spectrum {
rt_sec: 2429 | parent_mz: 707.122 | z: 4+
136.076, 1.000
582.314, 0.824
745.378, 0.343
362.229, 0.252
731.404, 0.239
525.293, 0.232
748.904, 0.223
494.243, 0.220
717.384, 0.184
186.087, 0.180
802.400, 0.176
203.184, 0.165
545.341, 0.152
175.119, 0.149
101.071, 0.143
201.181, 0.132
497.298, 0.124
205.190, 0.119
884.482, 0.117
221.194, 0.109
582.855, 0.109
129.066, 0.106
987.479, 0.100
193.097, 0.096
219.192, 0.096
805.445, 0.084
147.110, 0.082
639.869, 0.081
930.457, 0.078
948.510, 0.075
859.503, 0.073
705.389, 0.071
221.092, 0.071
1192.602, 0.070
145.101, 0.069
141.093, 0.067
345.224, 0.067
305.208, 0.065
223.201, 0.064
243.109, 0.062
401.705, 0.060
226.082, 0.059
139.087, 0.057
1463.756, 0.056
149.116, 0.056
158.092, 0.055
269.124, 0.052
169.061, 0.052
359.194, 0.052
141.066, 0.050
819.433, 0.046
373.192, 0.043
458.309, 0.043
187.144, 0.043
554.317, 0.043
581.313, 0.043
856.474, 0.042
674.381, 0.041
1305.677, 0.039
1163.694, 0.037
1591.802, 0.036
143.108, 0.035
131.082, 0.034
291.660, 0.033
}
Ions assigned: 175.119 y1+ +R, 345.224 y3+ +GI, 458.309 y4+ +L, 545.341 y5+ +S, 674.381 y6+ +E, 731.404 y7+ +G, 1163.694 y8+ +K(+304.21), 639.869 y9++ +D, 705.389 y10++ +M, 748.904 y11++ +S, 805.445 y12++ +L, 884.482 y14++ +GT, 948.510 y16++ +GA, 362.229 b1+ +(+304.21)-G, 525.293 b2+ +Y, 582.314 b3+ +G, 745.378 b4+ +Y, 802.400 b5+ +G, 930.457 b6+ +Q, 987.479 b7+ +G, 158.092 y1-NH3+, 497.298 a2+, 554.317 a3+, 717.384 a4+, 129.066 int. GA, 186.087 int. GQ, 193.097 int. YG-CO, 221.092 int. YG, 243.109 int. GQG, 359.194 int. GTLS, 101.071 Imm-Q, 136.076 Imm-Y
Call: (+304.21)-GYGYGQGAGTLSMDK(+304.21)GESLGIR (very strong, 99%)
Modifications: an iTRAQ 8-plex tag on the N-terminus and an iTRAQ 8-plex tag on K15
Formula: C108[13C]14H197N33[15N]2O39S
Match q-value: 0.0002
From protein: Cysteine and glycine-rich protein 1 (CSRP1, A0A8C2R4C2)
Position in protein: 117-138
Taxon: Capra hircus
Observed mass: 2824.459 Da

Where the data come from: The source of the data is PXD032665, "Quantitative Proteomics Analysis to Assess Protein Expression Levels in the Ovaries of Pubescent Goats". The sample was obtained from Capra hircus. The sample: strain: Anhui white goat; material: ovary; itraq mix: prepubertal and pubertal ovaries. The peptides come from proteins digested with trypsin. Instrument = Q Exactive HF.